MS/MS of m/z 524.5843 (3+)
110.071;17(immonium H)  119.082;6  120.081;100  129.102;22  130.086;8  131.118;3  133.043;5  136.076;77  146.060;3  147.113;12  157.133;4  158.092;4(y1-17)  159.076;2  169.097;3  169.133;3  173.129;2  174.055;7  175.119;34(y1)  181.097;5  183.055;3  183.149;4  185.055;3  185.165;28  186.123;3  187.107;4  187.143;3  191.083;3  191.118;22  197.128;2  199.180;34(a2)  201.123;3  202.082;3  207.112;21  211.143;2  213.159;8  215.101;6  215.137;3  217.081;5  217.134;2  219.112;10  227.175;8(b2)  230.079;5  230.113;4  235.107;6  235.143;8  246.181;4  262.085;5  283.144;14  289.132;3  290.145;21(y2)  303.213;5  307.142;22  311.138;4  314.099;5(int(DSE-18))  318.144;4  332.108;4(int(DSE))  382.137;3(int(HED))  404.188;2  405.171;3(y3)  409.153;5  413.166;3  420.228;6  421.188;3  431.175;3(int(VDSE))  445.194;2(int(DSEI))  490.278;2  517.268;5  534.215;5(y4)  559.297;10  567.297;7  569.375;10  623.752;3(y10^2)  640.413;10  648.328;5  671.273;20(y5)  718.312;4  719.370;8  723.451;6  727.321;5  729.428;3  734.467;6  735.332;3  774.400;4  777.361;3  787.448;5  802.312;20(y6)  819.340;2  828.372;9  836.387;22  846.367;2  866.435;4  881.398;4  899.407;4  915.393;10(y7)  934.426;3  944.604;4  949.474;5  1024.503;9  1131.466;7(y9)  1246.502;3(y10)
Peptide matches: {"IIVDSEIMHEDDR": 0.99}
PTMs: none
Chemical formula: C65H106N18O25S
Cleavages seen: 10 of 12
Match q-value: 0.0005
Order taken from the database: S5-E6

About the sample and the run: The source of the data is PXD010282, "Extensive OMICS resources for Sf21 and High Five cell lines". Organisms in this study: Spodoptera frugiperda and Trichoplusia ni. Conditions of this sample: strain: Sf21; material: cells; extract: tryptic peptides, high pH reversed-phase prefractionated; method: MaxQuant Andromeda peak list, HCD FTMS. Proteins were digested with trypsin. Fragment peaks have been charge-reduced to 1+ wherever their charge could be determined.